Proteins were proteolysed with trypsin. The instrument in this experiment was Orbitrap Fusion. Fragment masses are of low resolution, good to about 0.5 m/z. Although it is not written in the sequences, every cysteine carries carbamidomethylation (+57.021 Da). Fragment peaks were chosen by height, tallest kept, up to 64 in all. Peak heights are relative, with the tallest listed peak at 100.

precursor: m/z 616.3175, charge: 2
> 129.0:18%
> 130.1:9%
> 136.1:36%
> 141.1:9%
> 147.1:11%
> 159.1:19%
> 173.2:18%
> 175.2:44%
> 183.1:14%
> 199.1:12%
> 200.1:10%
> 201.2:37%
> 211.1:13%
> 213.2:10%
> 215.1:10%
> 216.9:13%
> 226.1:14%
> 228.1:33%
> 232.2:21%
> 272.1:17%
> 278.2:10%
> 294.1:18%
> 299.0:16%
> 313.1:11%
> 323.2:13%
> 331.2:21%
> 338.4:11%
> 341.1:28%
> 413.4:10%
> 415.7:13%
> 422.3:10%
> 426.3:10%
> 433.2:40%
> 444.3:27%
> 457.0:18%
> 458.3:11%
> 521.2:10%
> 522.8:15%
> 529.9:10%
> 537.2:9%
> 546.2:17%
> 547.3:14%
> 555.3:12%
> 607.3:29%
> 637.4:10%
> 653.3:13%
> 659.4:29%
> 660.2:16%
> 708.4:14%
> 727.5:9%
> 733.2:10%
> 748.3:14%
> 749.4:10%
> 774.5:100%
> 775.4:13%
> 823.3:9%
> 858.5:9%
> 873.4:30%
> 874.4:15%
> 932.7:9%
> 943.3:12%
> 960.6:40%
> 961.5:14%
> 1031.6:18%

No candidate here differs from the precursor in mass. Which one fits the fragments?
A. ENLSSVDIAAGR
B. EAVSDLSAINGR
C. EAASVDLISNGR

C

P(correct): 99%
Labelled peaks: 173.2 = a_2; 175.2 = y_1; 183.1 = b_2-H2O; 201.2 = b_2; 215.1 = y_2-NH3; 232.2 = y_2; 272.1 = b_3; 331.2 = a_4; 341.1 = b_4-H2O; 433.2 = y_4; 458.3 = b_5; 546.2 = y_5; 555.3 = b_6-H2O; 607.3 = p-H2O(2+); 659.4 = y_6; 660.2 = y_6 isotope; 774.5 = y_7; 775.4 = y_7 isotope; 873.4 = y_8; 874.4 = y_8 isotope; 960.6 = y_9; 961.5 = y_9 isotope; 1031.6 = y_10